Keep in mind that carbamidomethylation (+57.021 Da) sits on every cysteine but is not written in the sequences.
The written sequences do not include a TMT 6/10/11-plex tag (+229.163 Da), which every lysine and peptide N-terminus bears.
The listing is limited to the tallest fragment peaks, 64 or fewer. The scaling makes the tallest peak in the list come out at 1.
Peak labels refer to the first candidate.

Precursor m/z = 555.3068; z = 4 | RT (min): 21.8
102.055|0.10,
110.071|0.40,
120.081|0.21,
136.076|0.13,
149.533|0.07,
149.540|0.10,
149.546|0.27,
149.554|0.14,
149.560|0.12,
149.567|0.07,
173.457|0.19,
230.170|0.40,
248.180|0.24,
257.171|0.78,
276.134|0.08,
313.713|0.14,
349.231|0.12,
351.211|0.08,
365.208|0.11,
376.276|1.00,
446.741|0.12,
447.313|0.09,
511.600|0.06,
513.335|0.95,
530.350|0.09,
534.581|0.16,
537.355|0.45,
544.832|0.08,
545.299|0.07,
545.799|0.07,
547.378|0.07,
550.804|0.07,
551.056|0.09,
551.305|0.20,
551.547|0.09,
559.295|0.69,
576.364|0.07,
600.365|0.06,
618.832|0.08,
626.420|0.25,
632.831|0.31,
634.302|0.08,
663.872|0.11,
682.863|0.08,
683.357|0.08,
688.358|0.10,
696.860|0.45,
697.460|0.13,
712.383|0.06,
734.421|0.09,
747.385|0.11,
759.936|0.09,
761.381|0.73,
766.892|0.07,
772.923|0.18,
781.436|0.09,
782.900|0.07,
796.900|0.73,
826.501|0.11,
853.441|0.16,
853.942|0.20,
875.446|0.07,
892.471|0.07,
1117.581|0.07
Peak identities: y1+ +K 376.276, y2+ +H 513.335, y2++ 257.171, y3+ +L 626.420, y3++ 313.713, y4+ +A 697.460, y4++ 349.231, y5+ +E 826.501, y9++ 663.872, b3+ +VRD 600.365, b4++ +E 365.208, b5+ +Y 892.471, b5++ 446.741, b7+ +PQ 1117.581, b7++ 559.295, b8++ +F 632.831, b9++ +Q 696.860, b10++ +E 761.381, b11++ +A 796.900, b12++ +L 853.441, b4-NH3+ 712.383, b5-NH3+ 875.446, parent-H2O++++ 550.804, int. QF 276.134, imm E 102.055, imm H 110.071, imm F 120.081, imm Y 136.076, whole tag 230.170, parent-H2O++++ M+1 551.056, parent-H2O++++ M+2 551.305, b12++ M+1 853.942
Ranked matches:
1) VRDEYPQFQEALHK [0.99]
Molecular formula: C95[13C]8H158N24[15N]2O28
Monoisotopic mass: 2217.1948 Da
Precursor mass error: +1.5 ppm
Matched intensity: 71%
Bond coverage: 10 of 13
Protein match: Coiled-coil domain-containing protein 40 (CCDC40, Q4G0X9)
Order taken from the database: V1-D3, P6-Q7

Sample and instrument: Origin (species): Homo sapiens. Recorded for this sample: material: sperm from semen; clinical group: normal. Protease for the digest: trypsin. Instrument: Orbitrap Fusion (fragmentation by HCD).